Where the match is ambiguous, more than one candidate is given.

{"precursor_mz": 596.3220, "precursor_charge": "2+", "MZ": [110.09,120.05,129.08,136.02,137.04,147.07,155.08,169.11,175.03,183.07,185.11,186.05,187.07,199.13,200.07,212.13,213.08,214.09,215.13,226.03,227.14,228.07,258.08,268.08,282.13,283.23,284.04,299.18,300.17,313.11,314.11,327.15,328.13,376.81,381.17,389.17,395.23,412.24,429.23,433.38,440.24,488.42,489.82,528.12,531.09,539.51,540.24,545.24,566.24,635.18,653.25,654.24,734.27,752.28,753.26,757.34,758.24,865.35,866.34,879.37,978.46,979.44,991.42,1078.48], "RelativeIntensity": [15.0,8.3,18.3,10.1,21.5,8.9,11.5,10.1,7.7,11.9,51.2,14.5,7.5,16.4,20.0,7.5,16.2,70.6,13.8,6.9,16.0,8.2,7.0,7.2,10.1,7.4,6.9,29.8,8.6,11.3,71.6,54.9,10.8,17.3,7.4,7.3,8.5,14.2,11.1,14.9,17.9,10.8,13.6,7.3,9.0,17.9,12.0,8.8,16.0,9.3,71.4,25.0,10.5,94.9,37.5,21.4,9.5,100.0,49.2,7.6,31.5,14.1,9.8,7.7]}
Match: GGVILVSHDER[Label:13C(6)15N(4)]
Confidence: near certain, 99%
Mods: a heavy SILAC label on R11
Formula: C44[13C]6H84N12[15N]4O17
Theoretical neutral mass: 1190.6283 Da
Backbone bonds with an ion: 8 of 10
Order taken from the database: G1-V3
Matched peaks: 110.09 = imm. H | 185.11 = y1 | 214.09 = b3 | 299.18 = a4 | 314.11 = y2 | 327.15 = b4 | 376.81 = y6++ | 412.24 = a5 or y3-NH3 | 429.23 = y3 | 433.38 = y7++ | 440.24 = b5 | 489.82 = y8++ | 566.24 = y4 | 653.25 = y5 | 654.24 = y5 13C | 734.27 = y6-H2O | 752.28 = y6 | 753.26 = y6 13C | 865.35 = y7 | 866.34 = y7 13C | 978.46 = y8 | 979.44 = y8 13C

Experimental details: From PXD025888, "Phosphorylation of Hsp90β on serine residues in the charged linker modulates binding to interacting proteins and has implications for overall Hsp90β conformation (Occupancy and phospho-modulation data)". The sample derives from Homo sapiens. Which instrument? Orbitrap Fusion. Fragment m/z values are accurate only to about 0.5.